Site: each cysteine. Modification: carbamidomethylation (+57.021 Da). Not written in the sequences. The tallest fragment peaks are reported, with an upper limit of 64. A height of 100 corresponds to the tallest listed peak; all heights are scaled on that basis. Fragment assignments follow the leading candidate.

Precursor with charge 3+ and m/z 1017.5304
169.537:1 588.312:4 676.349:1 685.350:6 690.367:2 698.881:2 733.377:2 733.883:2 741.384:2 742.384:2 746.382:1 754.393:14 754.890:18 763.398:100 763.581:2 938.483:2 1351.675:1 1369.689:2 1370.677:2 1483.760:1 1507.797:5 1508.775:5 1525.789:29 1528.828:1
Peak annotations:
763.398  b7
1525.789  b14
1507.797  y15-H2O
1508.775  y15-NH3
754.393  b14-H2O++
754.890  b14-NH3++
676.349  int. PRPTSH
First choice: APPRM(ox)PPRPTSHSPTPPAPISAAKAQM(ox)AR
Chance of being right: 45%
Other contenders: APPRMPPRPTSHSPTPPAP(ox)ISAAKAQM(ox)AR, 10%
Same sequence; the site is what is uncertain.

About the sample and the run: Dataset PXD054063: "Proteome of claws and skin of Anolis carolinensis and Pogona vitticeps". The study covers Anolis carolinensis and Pogona vitticeps. Digestion enzyme: trypsin. The fragmentation method was HCD, and the measurements were made on Orbitrap Exploris 480.